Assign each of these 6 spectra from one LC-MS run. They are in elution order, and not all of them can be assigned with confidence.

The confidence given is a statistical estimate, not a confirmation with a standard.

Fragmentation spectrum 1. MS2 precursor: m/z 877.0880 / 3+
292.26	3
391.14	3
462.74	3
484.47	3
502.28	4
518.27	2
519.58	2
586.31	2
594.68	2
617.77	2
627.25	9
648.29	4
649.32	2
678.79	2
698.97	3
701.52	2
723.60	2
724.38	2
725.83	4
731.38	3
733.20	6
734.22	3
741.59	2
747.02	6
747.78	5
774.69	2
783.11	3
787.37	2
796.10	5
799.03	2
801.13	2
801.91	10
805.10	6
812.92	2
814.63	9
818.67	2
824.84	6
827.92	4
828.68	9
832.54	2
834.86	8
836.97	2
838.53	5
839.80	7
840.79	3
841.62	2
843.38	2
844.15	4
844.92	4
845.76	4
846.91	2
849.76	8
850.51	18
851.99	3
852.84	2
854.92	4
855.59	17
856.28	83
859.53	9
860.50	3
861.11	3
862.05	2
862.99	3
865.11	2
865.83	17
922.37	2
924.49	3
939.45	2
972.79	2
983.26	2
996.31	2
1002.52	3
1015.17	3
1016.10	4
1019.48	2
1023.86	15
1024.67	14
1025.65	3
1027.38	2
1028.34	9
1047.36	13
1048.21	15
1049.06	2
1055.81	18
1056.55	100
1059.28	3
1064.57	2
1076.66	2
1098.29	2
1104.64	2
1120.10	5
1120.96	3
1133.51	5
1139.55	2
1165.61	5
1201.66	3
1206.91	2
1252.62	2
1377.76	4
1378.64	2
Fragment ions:
ion	m/z
b7-17	856.28
y17(2+)	1055.81
b7-18	855.59
y17-18(2+) or y17-17(2+)	1047.36
b20(3+)	828.68
y10(2+)	627.25
y13(2+)	814.63
b9	1165.61
y18(2+)	1120.10
b11	1377.76
y7	924.49
b8	1002.52
b3	391.14
y19(2+)	1201.66
y6	787.37
b11 isotope	1378.64
y10	1252.62
Rank 1: LNYKPQEEYPDLSKHNNH(cam)M(ox)AK
Reliability: 0.35
Not ruled out: LNYKPQEEYPDLSKH(cam)NNHM(ox)AK (prob. 0.25); LNYKPQEEYPDLSKHNNHM(ox)AK(cam) (prob. 0.05)
The fragments leave the site open.
Neutral mass: 2628.242 Da

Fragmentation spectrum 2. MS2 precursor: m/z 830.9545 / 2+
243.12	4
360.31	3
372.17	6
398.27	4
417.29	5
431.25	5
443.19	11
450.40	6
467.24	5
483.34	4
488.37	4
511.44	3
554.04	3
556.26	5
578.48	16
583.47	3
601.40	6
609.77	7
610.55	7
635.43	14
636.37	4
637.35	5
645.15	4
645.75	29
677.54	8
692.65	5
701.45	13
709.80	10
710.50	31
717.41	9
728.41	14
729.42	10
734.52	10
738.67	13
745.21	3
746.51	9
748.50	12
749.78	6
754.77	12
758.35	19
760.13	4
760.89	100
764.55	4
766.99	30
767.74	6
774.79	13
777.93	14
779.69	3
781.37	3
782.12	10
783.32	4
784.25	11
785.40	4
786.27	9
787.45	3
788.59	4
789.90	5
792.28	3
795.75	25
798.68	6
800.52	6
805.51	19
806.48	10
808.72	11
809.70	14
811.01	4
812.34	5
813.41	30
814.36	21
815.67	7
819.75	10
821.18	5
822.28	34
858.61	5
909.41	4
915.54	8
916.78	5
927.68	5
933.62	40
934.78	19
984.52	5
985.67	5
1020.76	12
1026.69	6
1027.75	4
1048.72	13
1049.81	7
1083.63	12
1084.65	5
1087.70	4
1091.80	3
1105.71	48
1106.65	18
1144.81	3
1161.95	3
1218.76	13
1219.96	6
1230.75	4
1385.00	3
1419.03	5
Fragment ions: no ion series assigned
Rank 1: unidentified
Neutral mass: 1659.894 Da

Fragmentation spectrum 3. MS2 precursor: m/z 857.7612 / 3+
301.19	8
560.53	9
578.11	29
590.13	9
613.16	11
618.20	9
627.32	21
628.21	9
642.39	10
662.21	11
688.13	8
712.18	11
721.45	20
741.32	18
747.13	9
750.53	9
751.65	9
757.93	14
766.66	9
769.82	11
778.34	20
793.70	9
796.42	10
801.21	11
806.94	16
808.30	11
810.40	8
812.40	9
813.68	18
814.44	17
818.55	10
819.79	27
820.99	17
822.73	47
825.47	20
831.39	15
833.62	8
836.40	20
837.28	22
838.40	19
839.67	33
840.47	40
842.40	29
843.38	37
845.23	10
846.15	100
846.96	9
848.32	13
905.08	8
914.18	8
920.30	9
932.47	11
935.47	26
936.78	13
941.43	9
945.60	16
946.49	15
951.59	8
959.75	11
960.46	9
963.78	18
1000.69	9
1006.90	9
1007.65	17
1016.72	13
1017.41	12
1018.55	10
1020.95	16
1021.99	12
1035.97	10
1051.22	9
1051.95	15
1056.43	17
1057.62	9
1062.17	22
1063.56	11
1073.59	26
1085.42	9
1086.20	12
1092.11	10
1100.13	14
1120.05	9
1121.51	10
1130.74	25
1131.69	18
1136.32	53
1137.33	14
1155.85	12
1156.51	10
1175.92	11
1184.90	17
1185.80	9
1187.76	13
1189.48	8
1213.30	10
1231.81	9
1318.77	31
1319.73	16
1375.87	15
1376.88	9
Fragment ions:
ion	m/z
y22(2+)	1136.32
y14	1318.77
b16(2+)	842.40
b9(2+)	578.11
y11	1073.59
y12	1130.74
b10(2+)	627.32
b14(2+) or y16(2+)	778.34
b12(2+)	721.45
y12 isotope	1131.69
y19(2+)	963.78
b15(2+)	806.94
y14 isotope	1319.73
b6	831.39
y10	1016.72
b8	1017.41
b20(2+)	1063.56
y9	959.75
b8 isotope	1018.55
b23(2+)	1213.30
b21(2+)	1120.05
y13	1231.81
b2	301.19
Rank 1: WNTEDK(cam)VSHVSTGGGASLELLEGK
Reliability: 0.60
Not ruled out: WNTEDKVSH(cam)VSTGGGASLELLEGK (prob. 0.05)
The fragments leave the site open.
Neutral mass: 2570.262 Da

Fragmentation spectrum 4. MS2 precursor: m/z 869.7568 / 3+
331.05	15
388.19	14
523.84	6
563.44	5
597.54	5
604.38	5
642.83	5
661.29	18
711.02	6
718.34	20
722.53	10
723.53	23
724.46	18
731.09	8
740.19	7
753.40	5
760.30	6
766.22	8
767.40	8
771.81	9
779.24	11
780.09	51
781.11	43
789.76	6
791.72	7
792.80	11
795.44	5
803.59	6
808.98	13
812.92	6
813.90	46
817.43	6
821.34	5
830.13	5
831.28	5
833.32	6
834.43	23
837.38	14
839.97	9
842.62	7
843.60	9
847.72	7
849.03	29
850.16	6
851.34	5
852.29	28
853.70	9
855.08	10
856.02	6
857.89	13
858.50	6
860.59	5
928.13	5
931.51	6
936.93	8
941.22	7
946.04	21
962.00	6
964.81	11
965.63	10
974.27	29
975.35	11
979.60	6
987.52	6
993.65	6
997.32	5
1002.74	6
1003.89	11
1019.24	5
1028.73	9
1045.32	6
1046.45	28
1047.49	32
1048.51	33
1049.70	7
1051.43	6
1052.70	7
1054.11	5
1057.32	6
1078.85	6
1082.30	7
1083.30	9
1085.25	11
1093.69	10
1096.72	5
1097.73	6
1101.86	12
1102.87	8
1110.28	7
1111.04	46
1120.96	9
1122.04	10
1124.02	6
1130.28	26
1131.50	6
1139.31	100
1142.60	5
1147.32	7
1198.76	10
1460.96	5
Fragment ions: no ion series assigned
Rank 1: unidentified
Neutral mass: 2606.249 Da

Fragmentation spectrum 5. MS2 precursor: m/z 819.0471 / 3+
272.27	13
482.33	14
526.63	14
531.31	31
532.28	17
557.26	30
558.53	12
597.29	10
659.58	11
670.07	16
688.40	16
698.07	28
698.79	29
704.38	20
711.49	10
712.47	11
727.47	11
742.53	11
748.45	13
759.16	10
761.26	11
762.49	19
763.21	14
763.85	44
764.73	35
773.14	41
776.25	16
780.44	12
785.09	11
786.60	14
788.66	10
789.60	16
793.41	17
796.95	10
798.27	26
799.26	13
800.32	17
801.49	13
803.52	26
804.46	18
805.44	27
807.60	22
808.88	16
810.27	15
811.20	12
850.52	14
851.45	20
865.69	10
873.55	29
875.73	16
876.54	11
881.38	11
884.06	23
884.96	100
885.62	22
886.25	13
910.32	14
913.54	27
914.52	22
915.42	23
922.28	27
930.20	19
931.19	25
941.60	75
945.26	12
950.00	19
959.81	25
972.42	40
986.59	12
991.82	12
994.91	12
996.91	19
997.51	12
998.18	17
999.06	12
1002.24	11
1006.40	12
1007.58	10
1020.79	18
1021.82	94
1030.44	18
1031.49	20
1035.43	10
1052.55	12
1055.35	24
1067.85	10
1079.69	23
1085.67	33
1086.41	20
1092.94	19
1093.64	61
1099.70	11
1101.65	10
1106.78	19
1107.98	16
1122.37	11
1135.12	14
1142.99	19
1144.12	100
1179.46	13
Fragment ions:
ion	m/z
y14(2+)	763.85
y19(2+)	1085.67
b9(2+)	531.31
y5	557.26
y13(2+)	698.07
b16(2+)	885.62
y20(2+)	1142.99
b17(2+)	950.00
b6	688.40
Rank 1: VADEC(cam)IQ(deam)IMGGMGFMKEPGVER
Reliability: 0.45
Not ruled out: VADEC(cam)IQIMGGMGFMKEPGVER picked at isotope +1 (prob. 0.35)
The 1 Da shift has two readings: isotope or deamidation.
Neutral mass: 2454.119 Da

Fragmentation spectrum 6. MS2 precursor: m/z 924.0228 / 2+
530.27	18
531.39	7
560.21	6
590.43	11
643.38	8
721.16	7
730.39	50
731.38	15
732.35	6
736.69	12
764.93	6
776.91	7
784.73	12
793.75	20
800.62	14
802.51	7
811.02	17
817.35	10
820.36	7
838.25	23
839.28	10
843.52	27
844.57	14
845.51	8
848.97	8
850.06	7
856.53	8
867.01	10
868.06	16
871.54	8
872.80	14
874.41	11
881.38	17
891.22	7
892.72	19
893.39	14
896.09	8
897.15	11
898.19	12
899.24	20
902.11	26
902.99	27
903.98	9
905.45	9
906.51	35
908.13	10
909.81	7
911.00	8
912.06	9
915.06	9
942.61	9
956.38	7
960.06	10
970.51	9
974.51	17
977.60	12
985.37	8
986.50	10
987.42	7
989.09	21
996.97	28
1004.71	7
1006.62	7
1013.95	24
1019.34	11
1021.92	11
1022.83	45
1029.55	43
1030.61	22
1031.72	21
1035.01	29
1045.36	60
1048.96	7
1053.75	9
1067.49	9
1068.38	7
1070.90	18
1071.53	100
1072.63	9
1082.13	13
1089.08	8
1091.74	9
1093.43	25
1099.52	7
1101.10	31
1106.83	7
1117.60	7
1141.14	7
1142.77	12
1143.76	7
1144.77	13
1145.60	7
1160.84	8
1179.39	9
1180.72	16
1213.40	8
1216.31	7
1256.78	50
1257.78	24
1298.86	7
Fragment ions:
ion	m/z
y7	730.39
y11	1256.78
y9	1029.55
y8	843.52
y11 isotope	1257.78
y9 isotope	1030.61
y5	530.27
y7 isotope	731.38
y8 isotope	844.57
y10	1142.77
y15(2+)	867.01
b7	817.35
b8-18	985.37
y6	643.38
y5 isotope	531.39
b9-17	1099.52
y10 isotope	1143.76
Rank 1: IFNTNNLWISLGAVKR picked at isotope +1
Reliability: 0.99
Explained intensity: 22%
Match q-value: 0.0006
From protein: UTP--glucose-1-phosphate uridylyltransferase (Ugp2, Q91ZJ5)
Taxon: Mus musculus
Neutral mass: 1846.031 Da (M+1 peak)

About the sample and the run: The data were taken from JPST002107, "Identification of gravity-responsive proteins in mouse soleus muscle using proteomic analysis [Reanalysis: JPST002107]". Sampled organism(s): Mus musculus. The digesting enzyme was trypsin. The spectra come from LTQ Orbitrap Elite, and fragmentation was by CID. Fragment m/z values are accurate only to about 0.5.